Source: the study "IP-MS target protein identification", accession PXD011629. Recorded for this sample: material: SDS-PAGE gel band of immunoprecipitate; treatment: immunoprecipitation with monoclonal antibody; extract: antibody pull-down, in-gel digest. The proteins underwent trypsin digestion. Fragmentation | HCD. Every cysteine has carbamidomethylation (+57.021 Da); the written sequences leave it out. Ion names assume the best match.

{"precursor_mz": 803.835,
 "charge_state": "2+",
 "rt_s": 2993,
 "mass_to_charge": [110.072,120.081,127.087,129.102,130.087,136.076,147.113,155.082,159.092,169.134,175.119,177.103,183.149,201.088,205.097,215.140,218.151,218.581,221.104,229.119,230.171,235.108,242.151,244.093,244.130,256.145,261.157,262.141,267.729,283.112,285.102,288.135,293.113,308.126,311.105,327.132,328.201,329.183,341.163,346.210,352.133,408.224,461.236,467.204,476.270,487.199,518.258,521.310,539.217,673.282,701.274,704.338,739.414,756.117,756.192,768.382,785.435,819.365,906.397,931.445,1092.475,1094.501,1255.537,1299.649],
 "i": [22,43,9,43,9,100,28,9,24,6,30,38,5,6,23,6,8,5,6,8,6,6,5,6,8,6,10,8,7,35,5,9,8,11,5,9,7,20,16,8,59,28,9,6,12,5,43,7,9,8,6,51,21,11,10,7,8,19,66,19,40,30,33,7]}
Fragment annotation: immonium F = 120.081, y1-H2O = 129.102, y1-NH3 = 130.087, immonium Y = 136.076, y1 = 147.113, immonium W = 159.092, a2 = 177.103, b2 = 205.097, y2 = 218.151, internal DQ = 244.093, internal M(+15.99)Y-CO = 283.112, b3-CH4SO = 288.135, internal M(+15.99)Y = 311.105, y3-H2O = 328.201, y3-NH3 = 329.183, y3 = 346.210, b3 = 352.133, y4 = 461.236, y5 = 518.258, a5 = 673.282, b5 = 701.274, y6 = 704.338, y7 = 819.365, y8 = 906.397, y9 = 1092.475, y10 = 1255.537
Sequence: GFM(+15.99)YWSDWGDQAK [secure]
Mods: oxidation on M3
Elemental formula: C74H95N17O22S
Calculated mass: 1605.6558 Da
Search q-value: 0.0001
Species: Homo sapiens